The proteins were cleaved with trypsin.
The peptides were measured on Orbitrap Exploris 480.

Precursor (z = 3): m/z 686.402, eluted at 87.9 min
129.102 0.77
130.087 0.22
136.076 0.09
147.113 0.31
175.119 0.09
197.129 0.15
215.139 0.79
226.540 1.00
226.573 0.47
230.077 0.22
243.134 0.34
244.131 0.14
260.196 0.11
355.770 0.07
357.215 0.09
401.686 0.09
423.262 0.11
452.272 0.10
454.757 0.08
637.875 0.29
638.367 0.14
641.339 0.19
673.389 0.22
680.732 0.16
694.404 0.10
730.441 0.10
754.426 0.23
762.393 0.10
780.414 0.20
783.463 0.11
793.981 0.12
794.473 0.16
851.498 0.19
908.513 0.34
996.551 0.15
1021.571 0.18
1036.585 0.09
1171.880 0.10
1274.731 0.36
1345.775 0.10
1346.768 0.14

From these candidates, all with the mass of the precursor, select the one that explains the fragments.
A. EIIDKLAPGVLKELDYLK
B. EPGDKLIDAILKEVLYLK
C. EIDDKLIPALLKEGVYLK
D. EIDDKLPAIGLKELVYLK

Candidate A. Count of matched b and y ions: 14 for A, 3 for B, 4 for C and 4 for D.

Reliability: near certain, 99%
What each peak is:
y1 147.113
y2 260.196
y3 423.262
y6 780.414
y7 908.513
y7^2+ 454.757
y11 1274.731
y11^2+ 637.875
y12 1345.775
y12^2+ 673.389
y14^2+ 793.981
y15^2+ 851.498
b2 243.134
b7 783.463
y1-H2O 129.102
y1-NH3 130.087
y6-H2O 762.393
b6-H2O 694.404
a2 215.139
parent-NH3^3+ 680.732
DK internal 244.131
IDK internal 357.215
immonium Y 136.076
y12 13C 1346.768